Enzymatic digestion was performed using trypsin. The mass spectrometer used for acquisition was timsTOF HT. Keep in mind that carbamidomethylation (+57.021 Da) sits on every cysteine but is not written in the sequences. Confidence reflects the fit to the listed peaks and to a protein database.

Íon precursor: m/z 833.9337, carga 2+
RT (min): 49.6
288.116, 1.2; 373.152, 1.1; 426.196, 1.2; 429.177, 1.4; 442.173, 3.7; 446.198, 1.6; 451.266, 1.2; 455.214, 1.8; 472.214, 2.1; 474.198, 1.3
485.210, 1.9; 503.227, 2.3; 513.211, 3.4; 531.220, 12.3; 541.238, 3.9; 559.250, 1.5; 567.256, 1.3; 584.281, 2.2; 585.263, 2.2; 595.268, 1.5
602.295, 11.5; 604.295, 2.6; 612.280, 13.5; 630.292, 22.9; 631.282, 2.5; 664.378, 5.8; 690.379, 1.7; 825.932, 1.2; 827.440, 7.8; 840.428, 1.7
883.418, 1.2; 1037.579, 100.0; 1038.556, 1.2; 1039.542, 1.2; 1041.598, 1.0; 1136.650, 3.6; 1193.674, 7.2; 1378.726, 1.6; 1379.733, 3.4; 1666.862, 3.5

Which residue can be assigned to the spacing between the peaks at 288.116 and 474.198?
gap=186.082; residue=tryptophan (W); residue mass=186.079

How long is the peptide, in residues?
15 amino acid residues.

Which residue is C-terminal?
Arginine [R].

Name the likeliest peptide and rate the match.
{"ASEWGVPIYGGVLYR": 0.99}

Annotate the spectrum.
{"1037.579": "y9", "630.292": "b6", "612.280": "b6-H2O", "531.220": "b5", "602.295": "a6", "827.440": "y7", "1193.674": "y11", "664.378": "y6", "1136.650": "y10", "1666.862": "parent", "513.211": "b5-H2O", "1379.733": "y12", "503.227": "a5", "840.428": "b8", "690.379": "y12²⁺", "474.198": "b4", "451.266": "y3", "288.116": "b3", "373.152": "int. EWG"}

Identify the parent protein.
DUF6089 domain-containing protein (D1631_04785, A0A3M7TE13), residues 55 to 69; it is shared, with other genes numbering 1.

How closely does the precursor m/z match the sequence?
The error is +0.8 ppm, given a calculated m/z of 833.9330.